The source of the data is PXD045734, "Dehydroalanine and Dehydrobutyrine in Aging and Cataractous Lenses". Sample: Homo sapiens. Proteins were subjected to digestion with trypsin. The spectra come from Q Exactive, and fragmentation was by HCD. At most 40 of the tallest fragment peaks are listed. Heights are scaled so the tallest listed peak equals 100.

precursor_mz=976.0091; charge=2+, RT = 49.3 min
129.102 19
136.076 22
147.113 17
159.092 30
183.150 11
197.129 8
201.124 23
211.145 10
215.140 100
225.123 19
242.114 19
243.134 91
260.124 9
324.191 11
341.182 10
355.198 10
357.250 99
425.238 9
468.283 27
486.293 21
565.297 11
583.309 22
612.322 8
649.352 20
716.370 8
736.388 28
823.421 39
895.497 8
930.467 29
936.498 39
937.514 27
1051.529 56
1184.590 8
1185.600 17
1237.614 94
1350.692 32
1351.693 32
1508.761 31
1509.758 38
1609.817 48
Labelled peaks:
| m/z | ion |
|---|---|
| 147.113 | y1+ |
| 357.250 | y3+ |
| 486.293 | y4+ |
| 649.352 | y5+ |
| 736.388 | y6+ |
| 823.421 | y7+ |
| 936.498 | y8+ |
| 1051.529 | y9+ |
| 1237.614 | y10+ |
| 1350.692 | y11+ |
| 1508.761 | y13+ |
| 1609.817 | y14+ |
| 243.134 | b2+ |
| 129.102 | y1-H2O+ |
| 468.283 | y4-H2O+ |
| 225.123 | b2-H2O+ |
| 324.191 | b3-H2O+ |
| 425.238 | b4-H2O+ |
| 583.309 | b6-H2O+ |
| 215.140 | a2+ |
| 183.150 | internal PL-CO |
| 201.124 | internal VT |
| 211.145 | internal PL |
| 242.114 | internal TGT-H2O |
| 260.124 | internal TGT |
| 136.076 | Y immonium |
| 159.092 | W immonium |
| 1351.693 | y11+ 13C |
| 1509.758 | y13+ 13C |
Candidates:
- ELVTGTLWN(+0.98)LSSYEPLK, confident, 99%
Modified residues: deamidation on N9
Elemental formula: C90H139N19O29
Calculated mass: 1949.9986 Da
Explained intensity: 88%
Bonds covered: 13 of 16
Protein's organism: Homo sapiens
Measured neutral mass: 1950.004 Da
Order not fixed by the main ion series: E1-L2, G5-T6, P15-L16